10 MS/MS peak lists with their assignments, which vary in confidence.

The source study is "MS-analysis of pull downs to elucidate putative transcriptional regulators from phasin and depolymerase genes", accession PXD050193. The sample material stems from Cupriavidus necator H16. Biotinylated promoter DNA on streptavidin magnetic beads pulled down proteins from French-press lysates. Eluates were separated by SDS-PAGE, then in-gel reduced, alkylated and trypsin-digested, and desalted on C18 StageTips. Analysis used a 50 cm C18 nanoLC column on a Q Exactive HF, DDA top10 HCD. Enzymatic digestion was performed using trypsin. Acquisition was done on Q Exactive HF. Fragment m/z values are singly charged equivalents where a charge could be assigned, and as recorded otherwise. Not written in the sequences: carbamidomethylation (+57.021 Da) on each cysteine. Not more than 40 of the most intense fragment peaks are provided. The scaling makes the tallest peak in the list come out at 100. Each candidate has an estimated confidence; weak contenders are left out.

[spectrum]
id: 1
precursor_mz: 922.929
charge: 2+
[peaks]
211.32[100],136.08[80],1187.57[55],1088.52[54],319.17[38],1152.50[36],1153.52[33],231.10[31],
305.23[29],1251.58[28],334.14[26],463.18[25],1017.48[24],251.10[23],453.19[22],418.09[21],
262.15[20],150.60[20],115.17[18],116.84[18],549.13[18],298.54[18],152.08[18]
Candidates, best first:
  YSTEIVADQM[Oxidation]QMLGSR, uncertain, 60%
  YSTEIVADQMQM[Oxidation]LGSR, outside chance, 30%
Observed mass: 1843.843 Da
Fragment annotation for the leading candidate: Imm-Y = 136.08, b2 = 251.10, y2 = 262.15, y3 = 319.17, b3-H2O = 334.14, b4-H2O = 463.18, y9-CH4SO = 1017.48, y10-CH4SO = 1088.52, y10 = 1152.50, y11 = 1251.58

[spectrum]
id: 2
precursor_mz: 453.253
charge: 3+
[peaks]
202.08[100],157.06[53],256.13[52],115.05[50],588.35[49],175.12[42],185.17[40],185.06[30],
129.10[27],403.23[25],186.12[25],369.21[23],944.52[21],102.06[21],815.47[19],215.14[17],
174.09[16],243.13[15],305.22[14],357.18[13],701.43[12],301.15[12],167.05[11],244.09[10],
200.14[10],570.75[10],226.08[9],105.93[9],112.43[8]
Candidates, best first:
  SNVIENLGKLDR, secure, 99%
Modified residues: none | Elemental formula: C57H100N18O20 | Calculated monoisotopic mass: 1356.7361 Da | Share of listed intensity explained: 59% | Protein match: Trigger factor (tig, Q0KBK5) | Species: Cupriavidus necator | Observed mass: 1356.737 Da
Fragment annotation: Imm-E = 102.06, a2 = 174.09, y1 = 175.12, b2-NH3 = 185.06, GK internal = 186.12, b2 = 202.08, IE-CO internal = 215.14, EN-H2O internal = 226.08, IE internal = 243.13, EN internal = 244.09, b3 = 301.15, IEN internal = 357.18, y3 = 403.23, y5 = 588.35, y6 = 701.43, y7 = 815.47, y8 = 944.52

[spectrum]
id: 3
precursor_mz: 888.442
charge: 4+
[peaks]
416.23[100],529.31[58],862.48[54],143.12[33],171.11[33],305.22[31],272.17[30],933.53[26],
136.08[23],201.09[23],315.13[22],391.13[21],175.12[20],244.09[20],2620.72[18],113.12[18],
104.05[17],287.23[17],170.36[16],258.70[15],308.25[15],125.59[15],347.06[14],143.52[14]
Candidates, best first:
  AVMLAANAIM[Oxidation]AGDAEIVVAGGQENM[Oxidation]SAAPHVLPGSR, outside chance, 30%
  AVM[Oxidation]LAANAIMAGDAEIVVAGGQENM[Oxidation]SAAPHVLPGSR, outside chance, 15%
  AVM[Oxidation]LAANAIM[Oxidation]AGDAEIVVAGGQENMSAAPHVLPGSR, outside chance, 15%
  anything else, uncertain, 40%
Observed mass: 3549.739 Da
Fragment annotation for the leading candidate: Imm-M = 104.05, a2 = 143.12, b2 = 171.11, y1 = 175.12, AE internal = 201.09, EN internal = 244.09, GQE internal = 315.13, ENM[Oxidation] internal = 391.13, y4 = 416.23, y5 = 529.31, y8 = 862.48, y9 = 933.53

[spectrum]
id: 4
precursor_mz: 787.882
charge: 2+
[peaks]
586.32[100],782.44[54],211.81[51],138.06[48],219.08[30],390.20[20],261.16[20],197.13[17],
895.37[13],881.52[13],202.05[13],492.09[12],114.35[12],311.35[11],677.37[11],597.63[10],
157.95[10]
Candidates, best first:
  AM[Oxidation]M[Oxidation]ADAAVPVPVEGGK, favoured, 70%
  AMMSDSAVPVPVEGGK, outside chance, 20%
Observed mass: 1573.749 Da
Fragment annotation for the leading candidate: VP internal = 197.13, b2 = 219.08, y3 = 261.16, y4 = 390.20, y6 = 586.32, y8 = 782.44, y9 = 881.52

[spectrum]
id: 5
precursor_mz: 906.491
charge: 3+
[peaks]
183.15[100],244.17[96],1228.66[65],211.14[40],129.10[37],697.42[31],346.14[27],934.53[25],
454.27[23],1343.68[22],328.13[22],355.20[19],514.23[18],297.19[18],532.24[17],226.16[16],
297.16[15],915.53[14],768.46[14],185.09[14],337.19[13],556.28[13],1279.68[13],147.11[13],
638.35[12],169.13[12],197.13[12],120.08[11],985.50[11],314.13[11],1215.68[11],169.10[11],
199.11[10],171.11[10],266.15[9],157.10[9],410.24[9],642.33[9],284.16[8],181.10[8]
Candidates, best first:
  PLPTM[Oxidation]PAKPAQLLDPSEFAPVSAVPK, probable, 90%
Modified residues: oxidation on M5 | Elemental formula: C125H201N29O36S | Calculated monoisotopic mass: 2716.4510 Da | Share of listed intensity explained: 91% | Protein match: PhoH family protein (H16_A2270, Q0K9F4) | Species: Cupriavidus necator | Observed mass: 2716.451 Da
Fragment annotation: Imm-F = 120.08, y1-H2O = 129.10, y1 = 147.11, PS-CO internal = 157.10, PA internal = 169.10, PV-CO internal = 169.13, AV internal = 171.11, PT-H2O internal = 181.10, a2 = 183.15, PS internal = 185.09, PV internal = 197.13, PT internal = 199.11, b2 = 211.14, y2-H2O = 226.16, y2 = 244.17, PVS-H2O internal = 266.15, PVS internal = 284.16, PAQ internal = 297.16, PAK internal = 297.19, PSE internal = 314.13, PTM[Oxidation]-H2O internal = 328.13, PTM[Oxidation] internal = 346.14, APVS internal = 355.20, PAQL internal = 410.24, PVSAV internal = 454.27, PTM[Oxidation]PA internal = 514.23, PSEFA internal = 532.24, b5 = 556.28, PAQLLD internal = 638.35, PTM[Oxidation]PAK internal = 642.33, y7 = 697.42, y8 = 768.46, y9 = 915.53, y12 = 1228.66, y13 = 1343.68

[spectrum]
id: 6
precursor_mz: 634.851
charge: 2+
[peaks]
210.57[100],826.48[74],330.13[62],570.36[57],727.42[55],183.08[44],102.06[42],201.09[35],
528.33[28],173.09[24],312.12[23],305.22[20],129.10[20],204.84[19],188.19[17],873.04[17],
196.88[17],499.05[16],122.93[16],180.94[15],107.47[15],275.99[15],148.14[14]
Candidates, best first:
  EAEIVAQAGRPK, probable, 90%
Modified residues: none | Elemental formula: C54H93N17O18 | Calculated monoisotopic mass: 1267.6884 Da | Share of listed intensity explained: 55% | Protein match: Protein translocase subunit SecA (secA, Q0K6N3) | Species: Cupriavidus necator | Observed mass: 1267.687 Da
Fragment annotation: a1 = 102.06, y1-H2O = 129.10, a2 = 173.09, b2-H2O = 183.08, b2 = 201.09, b3-H2O = 312.12, b3 = 330.13, y5 = 528.33, y7 = 727.42, y8 = 826.48

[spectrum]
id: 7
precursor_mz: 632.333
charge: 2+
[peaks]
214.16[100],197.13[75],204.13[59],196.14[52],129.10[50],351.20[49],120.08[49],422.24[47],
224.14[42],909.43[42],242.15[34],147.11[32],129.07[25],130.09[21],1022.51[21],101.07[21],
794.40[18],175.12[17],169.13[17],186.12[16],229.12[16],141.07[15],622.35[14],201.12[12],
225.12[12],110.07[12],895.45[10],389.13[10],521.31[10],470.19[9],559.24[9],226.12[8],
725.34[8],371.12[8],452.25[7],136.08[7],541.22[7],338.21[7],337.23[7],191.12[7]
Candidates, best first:
  QLIDGDTVAFGK, secure, 99%
Modified residues: none | Elemental formula: C56H90N14O19 | Calculated monoisotopic mass: 1262.6507 Da | Share of listed intensity explained: 73% | Protein match: MBL fold metallo-hydrolase (H16_A3623, Q0K5P1) | Species: Cupriavidus necator | Observed mass: 1262.651 Da
Fragment annotation: a1 = 101.07, Imm-F = 120.08, y1-H2O = 129.10, y1-NH3 = 130.09, y1 = 147.11, y2-H2O = 186.12, TV internal = 201.12, y2 = 204.13, a2 = 214.16, b2-H2O = 224.14, b2-NH3 = 225.12, ID internal = 229.12, b2 = 242.15, b3-H2O = 337.23, b3-NH3 = 338.21, y3 = 351.20, DGDT internal = 389.13, y4 = 422.24, b4-H2O = 452.25, y5 = 521.31, y6 = 622.35, b7-H2O = 725.34, y8 = 794.40, b9-H2O = 895.45, y9 = 909.43, y10 = 1022.51

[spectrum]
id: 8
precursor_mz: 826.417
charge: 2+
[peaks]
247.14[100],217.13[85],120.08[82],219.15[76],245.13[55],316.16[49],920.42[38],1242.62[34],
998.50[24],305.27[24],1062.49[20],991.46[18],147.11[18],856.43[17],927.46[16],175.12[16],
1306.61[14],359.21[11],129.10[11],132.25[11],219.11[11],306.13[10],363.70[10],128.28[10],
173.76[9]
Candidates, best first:
  FVVPFAAGGANDLM[Oxidation]AR, probable, 90%
Modified residues: oxidation on M14 | Elemental formula: C74H114N20O21S | Calculated monoisotopic mass: 1650.8188 Da | Share of listed intensity explained: 84% | Observed mass: 1650.819 Da
Fragment annotation: Imm-F = 120.08, y1 = 175.12, PF-CO internal = 217.13, a2 = 219.15, PF internal = 245.13, b2 = 247.14, PFA internal = 316.16, y9-CH4SO = 856.43, y9 = 920.42, y10-CH4SO = 927.46, y10 = 991.46, y11-CH4SO = 998.50, y11 = 1062.49, b13-NH3 = 1242.62, y13 = 1306.61

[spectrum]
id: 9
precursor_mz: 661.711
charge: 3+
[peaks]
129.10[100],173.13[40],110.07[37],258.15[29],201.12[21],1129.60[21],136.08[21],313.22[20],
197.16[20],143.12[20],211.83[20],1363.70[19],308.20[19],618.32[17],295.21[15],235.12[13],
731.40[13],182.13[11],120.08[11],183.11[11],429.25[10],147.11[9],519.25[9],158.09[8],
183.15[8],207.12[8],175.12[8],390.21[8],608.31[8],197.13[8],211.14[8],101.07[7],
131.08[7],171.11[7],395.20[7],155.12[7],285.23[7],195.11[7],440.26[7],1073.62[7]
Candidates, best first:
  KALPPLPHGPMILVETGGR, probable, 90%
Modified residues: none | Elemental formula: C90H151N25O23S | Calculated monoisotopic mass: 1982.1135 Da | Share of listed intensity explained: 36% | Protein match: Ribonuclease E (cafA2, Q0K8K8) | Species: Cupriavidus necator | Observed mass: 1982.111 Da
Fragment annotation: Imm-H = 110.07, y1-NH3 = 158.09, y1 = 175.12, b2-H2O = 182.13, b2-NH3 = 183.11, b4-NH3++ = 197.13, a3 = 285.23, b3-H2O = 295.21, LPP internal = 308.20, b3 = 313.22, y4 = 390.21, y5 = 519.25, y6 = 618.32, y7 = 731.40, y11 = 1129.60, y13 = 1363.70

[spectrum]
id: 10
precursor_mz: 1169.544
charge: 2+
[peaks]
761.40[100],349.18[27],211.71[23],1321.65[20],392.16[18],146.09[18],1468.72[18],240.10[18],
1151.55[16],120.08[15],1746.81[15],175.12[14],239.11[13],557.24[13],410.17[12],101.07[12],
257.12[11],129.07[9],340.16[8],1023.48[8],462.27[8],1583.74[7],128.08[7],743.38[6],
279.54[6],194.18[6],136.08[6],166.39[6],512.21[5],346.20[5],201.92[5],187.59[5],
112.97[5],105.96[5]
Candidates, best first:
  QQTSFYDFGLQFDPMAISSR, secure, 99%
Modified residues: none | Elemental formula: C105H152N26O33S | Calculated monoisotopic mass: 2337.0736 Da | Share of listed intensity explained: 69% | Protein match: Porin (H16_A3402, Q0K6A1) | Species: Cupriavidus necator | Observed mass: 2337.073 Da
Fragment annotation: a1 = 101.07, Imm-F = 120.08, Imm-Y = 136.08, y1 = 175.12, b2-H2O = 239.11, b2-NH3 = 240.10, b2 = 257.12, b3-H2O = 340.16, y3 = 349.18, y4 = 462.27, y7-H2O = 743.38, y7 = 761.40, y9 = 1023.48, y10 = 1151.55, y12 = 1321.65, y13 = 1468.72, y14 = 1583.74, y15 = 1746.81